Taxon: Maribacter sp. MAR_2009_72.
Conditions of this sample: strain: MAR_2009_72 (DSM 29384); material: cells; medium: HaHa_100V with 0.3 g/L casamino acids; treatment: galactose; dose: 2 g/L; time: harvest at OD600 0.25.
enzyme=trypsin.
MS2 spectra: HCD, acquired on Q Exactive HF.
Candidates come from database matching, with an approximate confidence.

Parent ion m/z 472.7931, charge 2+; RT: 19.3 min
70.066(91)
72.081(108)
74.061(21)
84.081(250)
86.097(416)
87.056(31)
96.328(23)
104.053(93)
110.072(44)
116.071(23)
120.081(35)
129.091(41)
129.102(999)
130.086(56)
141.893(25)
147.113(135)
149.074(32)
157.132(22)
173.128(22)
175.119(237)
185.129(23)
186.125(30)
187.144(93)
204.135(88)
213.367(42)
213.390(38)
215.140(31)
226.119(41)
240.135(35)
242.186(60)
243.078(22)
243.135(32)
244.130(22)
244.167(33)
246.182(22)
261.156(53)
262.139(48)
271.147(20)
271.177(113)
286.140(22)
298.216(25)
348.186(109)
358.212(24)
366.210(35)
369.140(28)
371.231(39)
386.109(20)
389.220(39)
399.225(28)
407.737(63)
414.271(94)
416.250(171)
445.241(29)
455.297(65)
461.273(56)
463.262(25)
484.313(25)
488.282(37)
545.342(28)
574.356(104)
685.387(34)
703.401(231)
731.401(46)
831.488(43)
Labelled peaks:
147.11  y1 +K
261.16  y2 +N
348.19  y3 +S
461.27  y4 +I
574.36  y5 +L
703.40  y6 +E
831.49  y7 +K
416.25  y7^2
242.19  b2 +IK
371.23  b3 +E
484.31  b4 +L
129.10  y1-H2O
130.09  y1-NH3
244.13  y2-NH3
685.39  y6-H2O
407.74  y7-NH3^2
84.08  imm. K-NH3
86.10  imm. L/I
87.06  imm. N
Candidate: IKELISNK
Estimated confidence: medium, 65%
Other contenders: IKELLSNK (very low, 30%)